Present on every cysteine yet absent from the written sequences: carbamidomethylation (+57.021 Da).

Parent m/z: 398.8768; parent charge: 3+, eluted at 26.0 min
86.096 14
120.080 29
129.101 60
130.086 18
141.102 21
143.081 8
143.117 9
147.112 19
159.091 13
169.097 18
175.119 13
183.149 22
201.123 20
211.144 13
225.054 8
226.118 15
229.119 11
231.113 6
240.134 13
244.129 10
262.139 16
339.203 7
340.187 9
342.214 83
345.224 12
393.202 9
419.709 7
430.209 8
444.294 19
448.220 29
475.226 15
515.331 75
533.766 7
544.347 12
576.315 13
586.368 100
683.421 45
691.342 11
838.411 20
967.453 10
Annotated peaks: {"147.112": "y1 +K", "262.139": "y2 +D", "448.220": "y3 +W", "576.315": "y4 +K", "691.342": "y5 +D", "838.411": "y6 +F", "419.709": "y6++", "967.453": "y7 +E", "533.766": "y8++ +V", "129.101": "y1-H2O", "130.086": "y1-NH3", "244.129": "y2-H2O", "430.209": "y3-H2O", "475.226": "y7-H2O++", "211.144": "b2-NH3", "339.203": "b3-H2O", "340.187": "b3-NH3", "393.202": "parent-NH3+++", "120.080": "Imm-F", "159.091": "Imm-W"}
Best candidate: KVEFDKWDK - very strong
Modified residues: none; Calculated monoisotopic mass: 1193.6081 Da; Precursor error: +0.4 ppm; Intensity explained: 38%; Bonds covered: 8 of 8; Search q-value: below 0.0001; Organism: Pisum sativum; Precursor neutral mass: 1193.609 Da; Stretches of unproven order: none
Probably mixed in: IPAAVVAR, 2+, precursor 398.76. Ions: y1 175.119, y3 345.224, y4 444.294, y5 515.331, y6 586.368, y7 683.421

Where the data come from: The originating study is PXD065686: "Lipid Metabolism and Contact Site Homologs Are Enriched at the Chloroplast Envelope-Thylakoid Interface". Origin (species): Lathyrus oleraceus. Recorded for this sample: material: chloroplast membrane fraction; extract: sucrose gradient membrane fraction, in-gel tryptic digest. Proteolysis: trypsin. The data come from Orbitrap Eclipse.